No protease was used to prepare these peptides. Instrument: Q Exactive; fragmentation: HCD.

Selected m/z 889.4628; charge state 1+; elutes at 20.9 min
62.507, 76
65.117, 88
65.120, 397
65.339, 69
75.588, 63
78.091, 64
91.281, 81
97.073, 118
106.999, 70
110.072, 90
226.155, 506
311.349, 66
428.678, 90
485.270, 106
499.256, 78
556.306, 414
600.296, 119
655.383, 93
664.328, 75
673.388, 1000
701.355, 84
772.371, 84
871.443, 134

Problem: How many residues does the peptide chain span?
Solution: Residue count: 9.

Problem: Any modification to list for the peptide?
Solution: Modifications to report: none.

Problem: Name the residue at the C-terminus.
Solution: Valine [V].

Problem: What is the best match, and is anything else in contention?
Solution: SEPKGTTAV
Chance of being right: 0.98

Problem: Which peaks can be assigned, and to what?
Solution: y7 673.388, b5 499.256, b6 600.296, b7 701.355, b8 772.371, y7-H2O 655.383, precursor-H2O 871.443, int(PK) 226.155, int(PKGTT) 485.270, int(PKGTTA) 556.306

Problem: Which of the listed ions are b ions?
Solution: b5, b6, b7 and b8.

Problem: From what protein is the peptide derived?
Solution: Protein SHQ1 homolog (SHQ1, Q6PI26), residues 553 to 561.